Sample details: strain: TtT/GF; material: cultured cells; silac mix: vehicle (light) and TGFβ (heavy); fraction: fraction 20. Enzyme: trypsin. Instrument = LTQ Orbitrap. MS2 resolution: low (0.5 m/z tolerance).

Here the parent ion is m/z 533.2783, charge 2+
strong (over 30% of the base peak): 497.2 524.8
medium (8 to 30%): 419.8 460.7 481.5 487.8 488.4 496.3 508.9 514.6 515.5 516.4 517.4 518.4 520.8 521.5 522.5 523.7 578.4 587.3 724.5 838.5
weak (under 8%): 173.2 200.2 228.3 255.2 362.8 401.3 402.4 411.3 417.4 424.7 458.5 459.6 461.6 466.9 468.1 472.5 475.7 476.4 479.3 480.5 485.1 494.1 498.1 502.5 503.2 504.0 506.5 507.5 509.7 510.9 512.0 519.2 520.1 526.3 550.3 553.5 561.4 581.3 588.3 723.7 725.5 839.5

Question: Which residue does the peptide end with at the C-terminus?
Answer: R, that is, arginine.

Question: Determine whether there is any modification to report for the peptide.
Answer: Yes. Mods: a heavy SILAC label on R9.

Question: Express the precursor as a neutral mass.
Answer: 1064.542 Da = 2 × (m/z − 1.00728).

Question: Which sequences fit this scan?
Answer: NLNHVSYGR[+6.0201] [very high]

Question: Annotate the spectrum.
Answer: 200.2 a_2 | 228.3 b_2 | 401.3 y_3 | 419.8 y_7 2+ | 479.3 b_4 | 480.5 b_4 M+1 | 488.4 y_4 | 561.4 b_5-NH3 | 578.4 b_5 | 587.3 y_5 | 588.3 y_5 M+1 | 724.5 y_6 | 725.5 y_6 M+1 | 838.5 y_7 | 839.5 y_7 M+1